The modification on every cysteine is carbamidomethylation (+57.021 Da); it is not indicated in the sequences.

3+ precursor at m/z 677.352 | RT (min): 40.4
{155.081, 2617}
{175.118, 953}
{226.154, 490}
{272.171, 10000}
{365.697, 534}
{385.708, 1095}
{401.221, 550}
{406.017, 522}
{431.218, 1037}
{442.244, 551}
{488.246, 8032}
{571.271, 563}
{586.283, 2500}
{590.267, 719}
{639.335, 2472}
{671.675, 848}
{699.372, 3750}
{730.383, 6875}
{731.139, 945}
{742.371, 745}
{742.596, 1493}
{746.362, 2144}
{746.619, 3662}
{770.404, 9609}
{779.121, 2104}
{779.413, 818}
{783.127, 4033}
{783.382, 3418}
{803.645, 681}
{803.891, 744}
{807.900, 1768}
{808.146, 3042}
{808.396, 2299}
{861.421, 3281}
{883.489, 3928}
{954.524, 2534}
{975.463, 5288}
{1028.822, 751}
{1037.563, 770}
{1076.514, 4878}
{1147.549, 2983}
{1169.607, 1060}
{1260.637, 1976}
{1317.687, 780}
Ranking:
#1 KAEEQLALATNMK(gg)SEPR	confident
Chemical formula: C84H144N26O30S; Theoretical neutral mass: 2029.0262 Da; Backbone bonds with an ion: 11 of 16; Taxon: Mus musculus; Stretches of unproven order: K1-Q5, S14-E15
Interpreted peaks: y1 at 175.118; y2 at 272.171; y5 2+ at 365.697; b7 2+ at 385.708; y6 2+ at 431.218; b8 2+ at 442.244; y4 at 488.246; b5 at 586.283; prec-NH3 3+ at 671.675; b6 at 699.372; y5 at 730.383; b7 at 770.404; y6 at 861.421; b8 at 883.489; b9 at 954.524; y7 at 975.463; b10-H2O at 1037.563; y8 at 1076.514; y9 at 1147.549; b11 at 1169.607; y10 at 1260.637

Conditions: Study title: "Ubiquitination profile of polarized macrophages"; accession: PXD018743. Sample from Mus musculus. Sample conditions: material: macrophages; treatment: interleukin-4; extract: K-ε-GG ubiquitin remnant peptide enrichment. For digestion, trypsin was used. How were the spectra acquired? On Q Exactive, using HCD.